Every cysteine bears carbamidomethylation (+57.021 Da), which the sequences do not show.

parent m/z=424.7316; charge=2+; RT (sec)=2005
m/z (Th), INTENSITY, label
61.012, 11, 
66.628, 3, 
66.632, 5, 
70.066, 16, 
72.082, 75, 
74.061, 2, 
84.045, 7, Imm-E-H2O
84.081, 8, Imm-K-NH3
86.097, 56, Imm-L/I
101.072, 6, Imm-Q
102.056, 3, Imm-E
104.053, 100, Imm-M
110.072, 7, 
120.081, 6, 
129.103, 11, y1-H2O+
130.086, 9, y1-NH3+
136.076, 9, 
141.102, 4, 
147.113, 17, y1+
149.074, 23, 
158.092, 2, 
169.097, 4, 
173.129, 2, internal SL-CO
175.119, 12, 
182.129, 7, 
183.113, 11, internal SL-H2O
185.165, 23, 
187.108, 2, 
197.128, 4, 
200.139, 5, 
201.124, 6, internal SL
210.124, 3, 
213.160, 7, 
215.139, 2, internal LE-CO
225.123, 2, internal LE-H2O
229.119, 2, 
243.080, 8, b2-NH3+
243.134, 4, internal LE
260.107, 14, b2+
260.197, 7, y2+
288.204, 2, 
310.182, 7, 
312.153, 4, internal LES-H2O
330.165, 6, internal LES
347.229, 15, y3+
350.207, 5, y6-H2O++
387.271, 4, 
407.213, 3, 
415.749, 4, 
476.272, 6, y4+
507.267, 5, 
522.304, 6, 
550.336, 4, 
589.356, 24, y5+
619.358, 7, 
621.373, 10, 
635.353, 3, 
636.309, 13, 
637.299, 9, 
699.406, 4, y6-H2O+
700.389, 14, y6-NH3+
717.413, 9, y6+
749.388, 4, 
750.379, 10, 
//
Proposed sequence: MQLESLK
Assignment confidence: 50%
Lower-ranked matches: MQIESLK (50%)
I/L variants: identical fragment masses.
Observed mass: 847.449 Da

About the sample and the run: The biological material was derived from Myxococcus xanthus DK 1622. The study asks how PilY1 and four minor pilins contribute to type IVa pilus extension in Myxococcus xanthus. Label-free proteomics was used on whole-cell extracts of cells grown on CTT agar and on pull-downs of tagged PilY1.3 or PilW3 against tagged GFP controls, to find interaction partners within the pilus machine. Conditions of this sample: strain: DK1622 derivative. The peptides come from proteins digested with trypsin. Source instrument: Q Exactive.